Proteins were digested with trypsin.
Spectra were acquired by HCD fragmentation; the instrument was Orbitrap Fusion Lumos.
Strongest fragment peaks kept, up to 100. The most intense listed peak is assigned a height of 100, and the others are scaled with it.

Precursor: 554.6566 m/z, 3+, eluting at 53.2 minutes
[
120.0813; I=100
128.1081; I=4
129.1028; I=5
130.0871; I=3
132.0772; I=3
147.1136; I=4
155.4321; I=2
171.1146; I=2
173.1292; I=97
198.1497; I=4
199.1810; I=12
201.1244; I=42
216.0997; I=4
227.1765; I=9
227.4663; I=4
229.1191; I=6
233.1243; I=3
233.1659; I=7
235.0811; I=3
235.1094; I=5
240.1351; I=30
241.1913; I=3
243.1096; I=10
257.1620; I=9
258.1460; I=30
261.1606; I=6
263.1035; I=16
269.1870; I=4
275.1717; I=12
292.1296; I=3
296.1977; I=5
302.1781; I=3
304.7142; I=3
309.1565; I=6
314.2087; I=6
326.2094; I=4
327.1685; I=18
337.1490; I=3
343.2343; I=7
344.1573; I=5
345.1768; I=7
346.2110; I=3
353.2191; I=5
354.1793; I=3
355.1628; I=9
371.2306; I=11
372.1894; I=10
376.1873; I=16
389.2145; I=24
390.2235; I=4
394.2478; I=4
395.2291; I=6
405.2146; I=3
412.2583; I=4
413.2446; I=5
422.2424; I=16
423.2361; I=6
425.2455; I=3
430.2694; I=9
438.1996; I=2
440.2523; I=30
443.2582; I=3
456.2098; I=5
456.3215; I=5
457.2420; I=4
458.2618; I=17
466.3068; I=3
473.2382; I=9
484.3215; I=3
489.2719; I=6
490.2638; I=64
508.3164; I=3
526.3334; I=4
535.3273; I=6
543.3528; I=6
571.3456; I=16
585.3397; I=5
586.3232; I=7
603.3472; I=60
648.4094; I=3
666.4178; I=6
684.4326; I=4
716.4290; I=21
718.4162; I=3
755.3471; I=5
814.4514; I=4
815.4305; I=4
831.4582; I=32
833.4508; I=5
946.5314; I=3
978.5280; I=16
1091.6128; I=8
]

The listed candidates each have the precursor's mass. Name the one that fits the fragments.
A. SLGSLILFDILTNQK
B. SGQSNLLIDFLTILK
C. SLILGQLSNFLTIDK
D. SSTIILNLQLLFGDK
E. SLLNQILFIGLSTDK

Answer: A
b and y ions matched: 17 for A, 1 for B, 4 for C, 1 for D and 3 for E.

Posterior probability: 99%
Ion assignments:
m/z 120.0813: imm. F
m/z 129.1028: y1-H2O
m/z 130.0871: y1-NH3
m/z 147.1136: y1
m/z 171.1146: int LG
m/z 173.1292: a2
m/z 199.1810: int LI-CO
m/z 201.1244: b2
m/z 216.0997: int TN
m/z 227.1765: int LI
m/z 229.1191: int DI
m/z 233.1659: int LF-CO
m/z 235.1094: int FD-CO
m/z 240.1351: b3-H2O
m/z 243.1096: int NQ
m/z 257.1620: y2-H2O
m/z 258.1460: b3
m/z 261.1606: int LF
m/z 263.1035: int FD
m/z 275.1717: y2
m/z 296.1977: int SLI-H2O
m/z 302.1781: y5^2
m/z 314.2087: int SLI
m/z 327.1685: b4-H2O
m/z 344.1573: int TNQ
m/z 345.1768: b4
m/z 371.2306: int LGSL
m/z 372.1894: y3-NH3
m/z 376.1873: int LFD
m/z 389.2145: y3
m/z 430.2694: a5
m/z 440.2523: b5-H2O
m/z 457.2420: int LTNQ
m/z 458.2618: b5
m/z 473.2382: y4-NH3
m/z 489.2719: int ILFD
m/z 490.2638: y4
m/z 543.3528: a6
m/z 571.3456: b6
m/z 585.3397: y5-H2O
m/z 586.3232: y5-NH3
m/z 603.3472: y5
m/z 666.4178: b7-H2O
m/z 684.4326: b7
m/z 716.4290: y6
m/z 831.4582: y7
m/z 946.5314: b9
m/z 978.5280: y8
m/z 1091.6128: y9